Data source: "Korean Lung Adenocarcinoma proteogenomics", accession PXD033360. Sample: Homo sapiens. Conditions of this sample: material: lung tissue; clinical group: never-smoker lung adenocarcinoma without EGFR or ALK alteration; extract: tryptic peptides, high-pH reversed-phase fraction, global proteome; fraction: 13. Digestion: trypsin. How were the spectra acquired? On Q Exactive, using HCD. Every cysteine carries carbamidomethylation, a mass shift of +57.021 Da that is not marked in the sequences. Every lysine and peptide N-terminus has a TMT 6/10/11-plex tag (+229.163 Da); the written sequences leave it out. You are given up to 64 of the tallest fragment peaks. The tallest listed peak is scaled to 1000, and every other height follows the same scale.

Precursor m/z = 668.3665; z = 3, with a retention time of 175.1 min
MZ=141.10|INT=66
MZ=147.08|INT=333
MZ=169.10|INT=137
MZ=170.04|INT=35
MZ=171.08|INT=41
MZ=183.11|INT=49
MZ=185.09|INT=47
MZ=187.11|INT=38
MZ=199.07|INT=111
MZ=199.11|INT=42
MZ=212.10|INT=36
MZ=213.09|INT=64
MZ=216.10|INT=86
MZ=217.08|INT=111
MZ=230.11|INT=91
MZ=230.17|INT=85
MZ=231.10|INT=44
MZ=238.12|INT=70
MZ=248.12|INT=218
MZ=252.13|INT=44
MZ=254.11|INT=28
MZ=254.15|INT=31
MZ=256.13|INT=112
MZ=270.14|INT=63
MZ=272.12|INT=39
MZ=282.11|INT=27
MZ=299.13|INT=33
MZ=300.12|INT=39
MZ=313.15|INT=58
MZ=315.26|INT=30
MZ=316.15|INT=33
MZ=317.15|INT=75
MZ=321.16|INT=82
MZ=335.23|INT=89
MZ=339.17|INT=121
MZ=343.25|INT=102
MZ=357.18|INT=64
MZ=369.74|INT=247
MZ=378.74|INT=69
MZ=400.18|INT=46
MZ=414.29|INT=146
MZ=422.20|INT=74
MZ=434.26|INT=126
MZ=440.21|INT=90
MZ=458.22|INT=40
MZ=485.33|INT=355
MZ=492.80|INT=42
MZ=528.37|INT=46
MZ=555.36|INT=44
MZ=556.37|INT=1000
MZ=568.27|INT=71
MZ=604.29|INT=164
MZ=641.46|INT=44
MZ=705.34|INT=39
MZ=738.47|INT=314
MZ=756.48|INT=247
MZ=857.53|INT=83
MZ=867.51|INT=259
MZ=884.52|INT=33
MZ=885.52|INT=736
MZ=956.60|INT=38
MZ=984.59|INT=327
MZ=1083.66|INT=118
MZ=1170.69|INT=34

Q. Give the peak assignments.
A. 147.08 = y1 | 248.12 = y2 | 604.29 = y6 | 705.34 = y7 | 343.25 = b1 | 414.29 = b2 | 485.33 = b3 | 556.37 = b4 | 756.48 = b6 | 885.52 = b7 | 984.59 = b8 | 1083.66 = b9 | 1170.69 = b10 | 230.11 = y2-H2O | 231.10 = y2-NH3 | 738.47 = b6-H2O | 867.51 = b7-H2O | 315.26 = a1 | 528.37 = a4 | 857.53 = a7 | 956.60 = a8 | 141.10 = PA-CO internal | 169.10 = PA internal | 187.11 = VS internal | 199.07 = SE-H2O internal | 199.11 = TP internal | 216.10 = SQ internal | 217.08 = SE internal | 238.12 = PAS-H2O internal | 252.13 = TPA-H2O internal | 256.13 = PAS internal | 270.14 = TPA internal | 299.13 = SQT-H2O internal | 316.15 = SEV internal | 317.15 = SQT internal | 357.18 = TPAS internal | 458.22 = PASTT internal | 230.17 = tag ion

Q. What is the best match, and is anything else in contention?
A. LAAAISEVVSQTPASTTQ [almost certain, 99%]

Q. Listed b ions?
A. b1, b2, b3, b4, b6, b7, b8, b9 and b10.

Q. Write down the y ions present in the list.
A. y1, y2, y6 and y7.

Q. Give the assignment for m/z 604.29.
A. The ion observed at m/z 604.29 is y6. It represents the last 6 residues (PASTTQ), charge 1+.

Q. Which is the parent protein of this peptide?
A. Calpastatin (CAST, P20810), residues 535 to 552.